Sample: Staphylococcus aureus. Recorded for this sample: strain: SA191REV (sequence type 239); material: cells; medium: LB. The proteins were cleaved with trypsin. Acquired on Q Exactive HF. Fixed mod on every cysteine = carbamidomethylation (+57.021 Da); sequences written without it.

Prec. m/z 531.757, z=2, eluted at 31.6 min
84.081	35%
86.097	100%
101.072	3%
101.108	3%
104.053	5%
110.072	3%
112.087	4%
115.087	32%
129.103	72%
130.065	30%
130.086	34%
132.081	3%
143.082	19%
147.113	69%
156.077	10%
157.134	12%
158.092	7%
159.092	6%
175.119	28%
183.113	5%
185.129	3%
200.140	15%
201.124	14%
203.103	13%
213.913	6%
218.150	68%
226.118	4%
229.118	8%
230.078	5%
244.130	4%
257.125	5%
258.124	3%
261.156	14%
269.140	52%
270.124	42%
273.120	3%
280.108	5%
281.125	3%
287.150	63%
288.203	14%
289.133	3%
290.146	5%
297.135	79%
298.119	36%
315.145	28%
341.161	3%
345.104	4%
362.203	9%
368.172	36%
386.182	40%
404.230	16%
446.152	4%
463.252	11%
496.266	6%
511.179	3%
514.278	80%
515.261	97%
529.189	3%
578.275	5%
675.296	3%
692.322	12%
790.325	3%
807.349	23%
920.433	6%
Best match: AAIDNDTTNK (99%)
Calculated mass: 1061.4989 Da; Share of listed intensity explained: 34%; Bond coverage: 8 of 9; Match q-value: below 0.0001; Residues whose order the peaks leave open: none
Annotated peaks: {"immonium K-NH3": 84.081, "immonium L/I": 86.097, "immonium K": 101.108, "a2": 115.087, "y1-H2O": 129.103, "y1-NH3": 130.086, "b2": 143.082, "y1": 147.113, "y2-NH3": 244.130, "y2": 261.156, "internal-DND": 345.104, "y3": 362.203, "internal-DNDT": 446.152, "y4": 463.252, "y5": 578.275, "y6-NH3": 675.296, "y6": 692.322, "y7-NH3": 790.325, "y7": 807.349, "y8": 920.433}